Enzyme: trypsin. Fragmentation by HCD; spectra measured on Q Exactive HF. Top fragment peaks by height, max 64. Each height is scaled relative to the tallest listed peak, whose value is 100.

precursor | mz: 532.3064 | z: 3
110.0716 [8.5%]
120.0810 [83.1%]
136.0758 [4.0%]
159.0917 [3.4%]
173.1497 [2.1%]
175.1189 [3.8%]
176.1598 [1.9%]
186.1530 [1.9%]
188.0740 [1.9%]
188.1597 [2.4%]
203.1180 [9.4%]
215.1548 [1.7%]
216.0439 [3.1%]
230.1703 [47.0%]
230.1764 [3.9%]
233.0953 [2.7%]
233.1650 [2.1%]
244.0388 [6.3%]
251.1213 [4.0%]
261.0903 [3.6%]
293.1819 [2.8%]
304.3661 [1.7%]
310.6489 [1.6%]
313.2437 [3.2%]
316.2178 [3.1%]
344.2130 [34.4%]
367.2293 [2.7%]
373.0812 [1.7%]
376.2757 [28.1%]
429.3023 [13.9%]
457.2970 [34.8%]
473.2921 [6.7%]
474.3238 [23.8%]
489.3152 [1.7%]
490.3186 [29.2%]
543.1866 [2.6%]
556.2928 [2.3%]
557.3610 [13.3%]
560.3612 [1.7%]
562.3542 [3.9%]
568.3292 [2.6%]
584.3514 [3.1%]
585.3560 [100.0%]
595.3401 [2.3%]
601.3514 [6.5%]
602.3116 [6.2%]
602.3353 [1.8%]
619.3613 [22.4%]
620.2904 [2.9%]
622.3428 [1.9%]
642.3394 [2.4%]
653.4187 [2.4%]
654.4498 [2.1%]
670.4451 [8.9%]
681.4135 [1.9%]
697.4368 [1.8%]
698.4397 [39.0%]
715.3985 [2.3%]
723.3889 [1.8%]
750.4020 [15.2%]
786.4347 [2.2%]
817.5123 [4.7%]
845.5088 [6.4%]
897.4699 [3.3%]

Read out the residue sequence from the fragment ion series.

The neutral mass of the precursor (m/z 532.3064, 3+) is 1593.897 Da.

Stepping through the y ions from the C-terminus, beginning from water plus a proton (19.018):
y1 376.2757: +357.2579 = K(+229.16)
y2 490.3186: +114.0429 = N
y3 619.3613: +129.0427 = E
y4 750.4020: +131.0407 = M
y5 897.4699: +147.0679 = F
Delta (MH+ - last y): 697.43 = a stretch of undetermined residues

We read the b series from the N-terminus, starting from a proton (1.007):
b1 344.2130: +343.2057 = N with the terminal +229.16
b2 457.2970: +113.0840 = L/I
b3 585.3560: +128.0590 = Q
b4 698.4397: +113.0837 = L/I
b5 845.5088: +147.0691 = F

The peptide [TMT6plex]-NLQLFMENK[TMT6plex] is the match, with a theoretical mass of 1593.895 Da. These steps cannot tell L from I.

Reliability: 0.99
Peak identities:
Imm-F 120.0810
intact tag 230.1703
ME-CO internal 233.0953
ME internal 261.0903
a1 316.2178
b1 344.2130
y1 376.2757
a2 429.3023
b2 457.2970
y2-NH3 473.2921
y2 490.3186
a3 557.3610
b3-NH3 568.3292
b3 585.3560
y3-H2O 601.3514
y3-NH3 602.3353
y3 619.3613
a4 670.4451
b4-NH3 681.4135
b4 698.4397
y4 750.4020
a5 817.5123
b5 845.5088
y5 897.4699